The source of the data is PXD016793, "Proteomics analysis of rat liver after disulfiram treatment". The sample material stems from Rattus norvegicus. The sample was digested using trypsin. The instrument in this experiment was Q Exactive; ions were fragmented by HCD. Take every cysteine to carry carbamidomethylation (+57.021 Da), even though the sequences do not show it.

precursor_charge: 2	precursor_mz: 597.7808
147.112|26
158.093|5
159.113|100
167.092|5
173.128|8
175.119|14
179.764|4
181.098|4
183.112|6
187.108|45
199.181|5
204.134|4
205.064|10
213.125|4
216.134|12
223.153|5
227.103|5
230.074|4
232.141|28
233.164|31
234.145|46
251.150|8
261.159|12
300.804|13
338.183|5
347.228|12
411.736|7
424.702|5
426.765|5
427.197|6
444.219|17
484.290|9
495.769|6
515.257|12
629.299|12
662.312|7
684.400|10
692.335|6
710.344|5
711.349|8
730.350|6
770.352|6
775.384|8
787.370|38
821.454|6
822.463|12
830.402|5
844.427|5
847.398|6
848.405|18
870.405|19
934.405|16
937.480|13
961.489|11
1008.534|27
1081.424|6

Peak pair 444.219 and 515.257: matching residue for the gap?
Between the peaks lies a gap of 71.038, matching alanine (A), for which the residue mass is 71.037.

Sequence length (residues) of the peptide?
11 residues long.

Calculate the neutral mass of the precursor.
Computed: 1193.547 Da. Method: (m/z − 1.00728) × 2.

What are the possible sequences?
FLM[+15.9949]GTNAPDGR
Certainty: 0.99
Not ruled out: none in contention

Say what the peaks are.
{"y1-NH3": 158.09, "y1": 175.12, "y2": 232.14, "a2": 233.16, "b2": 261.16, "y4-NH3": 427.20, "y4": 444.22, "y5": 515.26, "y6": 629.30, "y7": 730.35, "y8": 787.37, "b8": 848.41, "y9-CH4SO": 870.41, "y9": 934.41}

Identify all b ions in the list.
b2 and b8.

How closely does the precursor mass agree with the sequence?
Calc. m/z 597.7822, error -2.4 ppm.